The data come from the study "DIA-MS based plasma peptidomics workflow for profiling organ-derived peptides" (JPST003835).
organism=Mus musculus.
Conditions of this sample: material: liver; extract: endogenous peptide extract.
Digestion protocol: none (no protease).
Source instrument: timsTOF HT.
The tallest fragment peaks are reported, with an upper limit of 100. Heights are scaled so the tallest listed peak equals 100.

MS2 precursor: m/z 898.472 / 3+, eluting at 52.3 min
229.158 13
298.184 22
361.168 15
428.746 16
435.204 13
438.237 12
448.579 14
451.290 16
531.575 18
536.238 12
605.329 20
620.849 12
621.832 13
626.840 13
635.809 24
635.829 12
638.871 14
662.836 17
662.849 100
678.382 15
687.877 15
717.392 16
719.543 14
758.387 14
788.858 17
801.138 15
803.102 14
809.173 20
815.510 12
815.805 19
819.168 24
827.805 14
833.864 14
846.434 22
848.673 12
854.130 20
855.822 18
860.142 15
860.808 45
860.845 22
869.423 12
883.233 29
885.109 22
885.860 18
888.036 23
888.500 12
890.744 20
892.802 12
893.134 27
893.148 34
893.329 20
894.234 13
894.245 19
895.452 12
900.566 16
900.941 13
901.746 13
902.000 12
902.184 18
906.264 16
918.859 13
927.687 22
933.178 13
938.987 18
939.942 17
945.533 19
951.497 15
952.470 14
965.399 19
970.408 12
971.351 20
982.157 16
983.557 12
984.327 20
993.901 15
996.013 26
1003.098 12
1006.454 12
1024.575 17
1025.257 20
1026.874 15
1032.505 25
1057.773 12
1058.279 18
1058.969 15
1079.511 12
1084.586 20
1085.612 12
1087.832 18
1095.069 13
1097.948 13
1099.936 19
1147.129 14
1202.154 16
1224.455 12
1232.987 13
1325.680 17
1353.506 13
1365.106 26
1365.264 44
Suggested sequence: ATDWRLILDWVPYINGKFKKDD (probable, 85%); else something unlisted (unlikely, 15%)
Theoretical neutral mass: 2692.4013 Da | Protein match: Cytochrome b-c1 complex subunit 10 (Uqcr11, Q9CPX8) | Species: Mus musculus | Neutral mass: 2692.394 Da
Annotation: b7++ at 428.746, y10-H2O++ at 605.329, b10-H2O++ at 626.840, b10++ at 635.829, y11++ at 662.849, precursor-NH3+++ at 892.802, precursor-NH3+++ iso1 at 893.134, y8 at 951.497, b9 at 1084.586, b18++ at 1095.069